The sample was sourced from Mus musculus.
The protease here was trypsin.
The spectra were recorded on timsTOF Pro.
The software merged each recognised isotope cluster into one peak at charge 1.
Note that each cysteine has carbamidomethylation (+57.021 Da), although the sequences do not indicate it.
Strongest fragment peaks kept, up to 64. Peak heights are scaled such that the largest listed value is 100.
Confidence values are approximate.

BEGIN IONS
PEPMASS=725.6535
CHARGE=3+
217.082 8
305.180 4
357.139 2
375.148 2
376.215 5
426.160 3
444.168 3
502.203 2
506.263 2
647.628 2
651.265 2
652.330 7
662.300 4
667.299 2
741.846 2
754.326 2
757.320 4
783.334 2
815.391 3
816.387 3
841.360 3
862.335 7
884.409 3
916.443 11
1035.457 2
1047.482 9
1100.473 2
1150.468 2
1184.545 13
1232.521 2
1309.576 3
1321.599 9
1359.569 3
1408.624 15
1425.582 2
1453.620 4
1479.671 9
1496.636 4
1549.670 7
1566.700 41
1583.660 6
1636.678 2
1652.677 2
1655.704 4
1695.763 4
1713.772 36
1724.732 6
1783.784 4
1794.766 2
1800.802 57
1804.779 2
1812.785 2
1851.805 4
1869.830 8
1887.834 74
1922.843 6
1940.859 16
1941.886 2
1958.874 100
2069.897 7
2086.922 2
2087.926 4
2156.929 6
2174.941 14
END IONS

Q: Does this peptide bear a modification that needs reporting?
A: No, none to report.

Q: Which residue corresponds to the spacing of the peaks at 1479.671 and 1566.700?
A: The gap is 87.029, which matches serine (S), residue mass 87.032.

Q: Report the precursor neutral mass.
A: 2173.939 Da [(m/z − 1.00728) × 3].

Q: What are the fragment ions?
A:
| m/z | ion |
|---|---|
| 217.082 | b2 |
| 305.180 | y3 |
| 357.139 | b4-18 |
| 375.148 | b4 |
| 376.215 | y4 |
| 444.168 | b5-18 |
| 652.330 | y6 |
| 815.391 | y7 |
| 816.387 | y7 isotope |
| 916.443 | y8 |
| 1035.457 | y19-18(2+) |
| 1047.482 | y9 |
| 1184.545 | y10 |
| 1321.599 | y11 |
| 1408.624 | y12 |
| 1479.671 | y13 |
| 1549.670 | y14-17 |
| 1566.700 | y14 |
| 1652.677 | b15-18 |
| 1695.763 | y15-18 |
| 1713.772 | y15 |
| 1783.784 | y16-17 |
| 1800.802 | y16 |
| 1869.830 | y17-18 |
| 1887.834 | y17 |
| 1940.859 | y18-18 |
| 1958.874 | y18 |
| 2069.897 | y19-18 |
| 2087.926 | y19 |
| 2174.941 | prec |

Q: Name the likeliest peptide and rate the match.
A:
1. SEASSFSASHHMTYFEASAK [0.99]

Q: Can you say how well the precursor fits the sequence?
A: The calculated m/z equals 725.6531; accordingly, the error equals +0.5 ppm.

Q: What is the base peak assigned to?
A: Ion: y18. m/z: 1958.874. Corresponds to the last 18 residues (ASSFSASHHMTYFEASAK), charge 1+.

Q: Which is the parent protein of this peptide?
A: Ras-related protein R-Ras (Rras, P10833), residues 155 to 174.

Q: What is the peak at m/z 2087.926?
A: The ion y19 accounts for m/z 2087.926: the last 19 residues (EASSFSASHHMTYFEASAK), charge 1+.